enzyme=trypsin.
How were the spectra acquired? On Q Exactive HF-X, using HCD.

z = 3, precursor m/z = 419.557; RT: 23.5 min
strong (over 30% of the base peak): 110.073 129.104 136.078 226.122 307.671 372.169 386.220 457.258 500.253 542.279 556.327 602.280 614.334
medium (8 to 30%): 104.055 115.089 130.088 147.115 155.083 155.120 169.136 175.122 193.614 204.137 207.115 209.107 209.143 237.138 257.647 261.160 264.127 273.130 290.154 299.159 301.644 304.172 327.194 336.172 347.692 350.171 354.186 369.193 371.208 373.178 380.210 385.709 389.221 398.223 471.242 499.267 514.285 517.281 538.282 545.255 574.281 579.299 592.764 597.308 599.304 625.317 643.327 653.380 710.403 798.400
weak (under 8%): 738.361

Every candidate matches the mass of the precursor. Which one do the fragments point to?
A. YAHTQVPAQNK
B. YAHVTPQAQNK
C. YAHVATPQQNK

C - YAHVATPQQNK.

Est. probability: 99%
Fragment ions: 110.073 imm H, 129.104 y1-H2O, 130.088 y1-NH3, 136.078 imm Y, 147.115 y1, 207.115 a2, 261.160 y2, 299.159 y5-NH3²⁺, 307.671 y5²⁺, 371.208 y3-H2O, 372.169 b3, 389.221 y3, 471.242 b4, 499.267 y4-H2O, 500.253 y4-NH3, 514.285 a5, 517.281 y4, 542.279 b5, 597.308 y5-NH3, 614.334 y5, 625.317 b6-H2O, 643.327 b6
Another precursor seems to contribute: RPGSM[Oxidation]GPVAPNR, 3+, precursor 418.89. Ions: 175.122 y1, 386.220 y3, 398.223 b4, 457.258 y4, 545.255 b5, 556.327 y5, 602.280 b6, 653.380 y6, 710.403 y7, 798.400 b8